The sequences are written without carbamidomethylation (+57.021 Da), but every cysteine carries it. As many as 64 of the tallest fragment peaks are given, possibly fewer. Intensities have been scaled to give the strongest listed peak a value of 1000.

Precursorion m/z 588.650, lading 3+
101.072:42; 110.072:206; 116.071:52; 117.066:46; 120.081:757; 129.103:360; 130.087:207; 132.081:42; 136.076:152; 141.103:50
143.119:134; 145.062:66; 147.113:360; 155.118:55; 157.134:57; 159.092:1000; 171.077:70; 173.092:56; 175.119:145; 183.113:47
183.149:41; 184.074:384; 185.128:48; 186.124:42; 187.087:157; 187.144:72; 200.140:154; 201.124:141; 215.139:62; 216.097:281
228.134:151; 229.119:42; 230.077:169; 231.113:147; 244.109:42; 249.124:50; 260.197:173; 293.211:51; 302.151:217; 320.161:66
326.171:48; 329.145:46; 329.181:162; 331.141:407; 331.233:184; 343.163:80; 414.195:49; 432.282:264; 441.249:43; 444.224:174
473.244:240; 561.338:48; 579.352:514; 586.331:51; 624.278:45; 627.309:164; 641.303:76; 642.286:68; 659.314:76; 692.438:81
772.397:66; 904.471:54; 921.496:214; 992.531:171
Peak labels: 147.113: y_1, 260.197: y_2, 331.233: y_3, 432.282: y_4, 579.352: y_5, 692.438: y_6, 921.496: y_8, 992.531: y_9, 145.062: b_2, 331.141: b_3, 444.224: b_4, 659.314: b_6, 772.397: b_7, 129.103: y_1-18, 130.087: y_1-17, 561.338: y_5-18, 904.471: y_8-17, 641.303: b_6-18, 642.286: b_6-17, 117.066: a_2, 157.134: IA-28 internal, 173.092: TA internal, 185.128: IA internal, 187.144: LT-28 internal, 200.140: NI-28 internal, 215.139: LT internal, 216.097: TN internal, 228.134: NI internal, 230.077: DN internal, 231.113: FT-18 internal, 244.109: GW internal, 249.124: FT internal, 302.151: FTA-18 internal, 320.161: FTA internal, 329.181: LTN internal, 343.163: DNI internal, 120.081: imm(F), 159.092: imm(W)
Sequence: SGWLTNIADNIFTALK
Conf.: 99%
PTMs: none
Matched intensity: 74%
Protein match: Protein arg-6, mitochondrial (arg-6, P54898)
Residues: 412-427
Taxon: Neurospora crassa
Measured neutral mass: 1762.928 Da

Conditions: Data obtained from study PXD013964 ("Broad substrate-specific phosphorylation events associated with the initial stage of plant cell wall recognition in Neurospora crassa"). The sample was obtained from Neurospora crassa. Enzyme used for proteolysis: trypsin. The experiment used Q Exactive as its mass spectrometer.